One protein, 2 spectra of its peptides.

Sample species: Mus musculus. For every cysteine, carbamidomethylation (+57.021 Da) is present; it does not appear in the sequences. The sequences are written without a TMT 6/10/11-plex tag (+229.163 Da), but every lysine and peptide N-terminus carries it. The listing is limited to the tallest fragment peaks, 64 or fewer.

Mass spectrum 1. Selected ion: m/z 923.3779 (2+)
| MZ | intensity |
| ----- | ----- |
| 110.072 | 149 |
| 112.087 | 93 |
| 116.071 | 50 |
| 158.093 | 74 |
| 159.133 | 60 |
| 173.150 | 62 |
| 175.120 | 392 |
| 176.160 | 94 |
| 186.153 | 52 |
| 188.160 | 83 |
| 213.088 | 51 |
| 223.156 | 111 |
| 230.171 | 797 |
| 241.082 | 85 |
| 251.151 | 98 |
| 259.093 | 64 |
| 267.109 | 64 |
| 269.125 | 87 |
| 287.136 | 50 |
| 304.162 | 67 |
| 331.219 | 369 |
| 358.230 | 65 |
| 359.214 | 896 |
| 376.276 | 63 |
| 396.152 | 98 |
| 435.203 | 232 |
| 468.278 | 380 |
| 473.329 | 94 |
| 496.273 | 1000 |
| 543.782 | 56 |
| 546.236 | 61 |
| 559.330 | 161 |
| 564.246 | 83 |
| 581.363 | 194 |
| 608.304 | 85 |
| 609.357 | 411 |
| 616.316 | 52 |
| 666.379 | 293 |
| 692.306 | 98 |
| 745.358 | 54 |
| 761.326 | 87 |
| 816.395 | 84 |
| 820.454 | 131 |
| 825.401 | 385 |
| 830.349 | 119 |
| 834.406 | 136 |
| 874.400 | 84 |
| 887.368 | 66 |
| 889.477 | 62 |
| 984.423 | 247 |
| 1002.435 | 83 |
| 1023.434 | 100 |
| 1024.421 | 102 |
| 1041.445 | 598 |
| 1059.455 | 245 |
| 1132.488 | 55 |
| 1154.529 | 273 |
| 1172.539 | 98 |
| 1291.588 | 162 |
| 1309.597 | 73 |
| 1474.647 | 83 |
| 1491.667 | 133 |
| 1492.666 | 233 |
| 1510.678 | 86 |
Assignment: EHLGPGS[Phospho]S[Phospho]QEMER
Match confidence: confident
Not ruled out: -
Peaks accounted for: 496.27 is b2; 359.21 is b1; 230.17 is tag ion; 609.36 is b3; 175.12 is y1; 468.28 is a2; 331.22 is a1; 666.38 is b4; 435.20 is y3; 581.36 is a3; 110.07 is imm. H; 820.45 is b6; 223.16 is int(HL-CO); 692.31 is y5; 251.15 is int(HL); 112.09 is imm. R-NH3; 761.33 is y6-H3PO4; 564.25 is y4; 158.09 is y1-NH3; 304.16 is y2; 889.48 is b7-H3PO4; 546.24 is y4-H2O; 287.14 is y2-NH3

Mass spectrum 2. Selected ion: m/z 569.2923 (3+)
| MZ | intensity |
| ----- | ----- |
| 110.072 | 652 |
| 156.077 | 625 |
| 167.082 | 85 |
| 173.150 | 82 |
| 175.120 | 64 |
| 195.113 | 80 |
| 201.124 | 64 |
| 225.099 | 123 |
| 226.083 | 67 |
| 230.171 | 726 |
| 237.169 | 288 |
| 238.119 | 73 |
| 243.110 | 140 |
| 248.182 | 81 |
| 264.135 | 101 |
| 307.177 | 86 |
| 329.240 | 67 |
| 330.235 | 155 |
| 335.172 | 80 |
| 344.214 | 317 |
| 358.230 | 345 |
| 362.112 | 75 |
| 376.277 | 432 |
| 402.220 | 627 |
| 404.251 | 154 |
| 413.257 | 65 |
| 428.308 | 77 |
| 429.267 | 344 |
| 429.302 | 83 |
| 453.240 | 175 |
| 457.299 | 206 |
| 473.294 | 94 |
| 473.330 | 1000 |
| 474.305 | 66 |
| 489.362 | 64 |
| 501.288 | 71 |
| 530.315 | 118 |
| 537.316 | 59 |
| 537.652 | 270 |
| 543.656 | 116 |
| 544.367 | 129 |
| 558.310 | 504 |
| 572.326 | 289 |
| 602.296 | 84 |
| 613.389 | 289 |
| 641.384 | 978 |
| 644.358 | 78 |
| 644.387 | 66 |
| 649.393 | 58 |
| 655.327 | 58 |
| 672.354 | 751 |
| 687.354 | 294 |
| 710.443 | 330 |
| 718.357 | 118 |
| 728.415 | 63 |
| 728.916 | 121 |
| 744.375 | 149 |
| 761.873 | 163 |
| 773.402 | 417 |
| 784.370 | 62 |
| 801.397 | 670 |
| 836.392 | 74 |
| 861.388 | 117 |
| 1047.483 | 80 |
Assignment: QAENEPPS[Phospho]APK
Match confidence: confident
Not ruled out: -
Peaks accounted for: 473.33 is y2; 672.35 is b4; 230.17 is tag ion; 801.40 is b5; 558.31 is b3; 376.28 is y1; 773.40 is a5; 358.23 is b1; 429.27 is b2; 710.44 is y5-H3PO4; 613.39 is y4-H3PO4; 237.17 is y2 2+; 453.24 is y6 2+; 330.24 is a1; 404.25 is y6-H3PO4 2+; 544.37 is y3; 530.32 is a3; 195.11 is int(PP); 644.36 is a4; 362.11 is int(PPS[Phospho]); 784.37 is b5-NH3; 655.33 is b4-NH3

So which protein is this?
Secretogranin-2 (Scg2, Q03517).

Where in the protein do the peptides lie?
QAENEPPSAPK (122-132), EHLGPGSSQEMER (549-561).

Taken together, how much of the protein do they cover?
Residues covered: 24; residues in the protein: 617; coverage: 4%.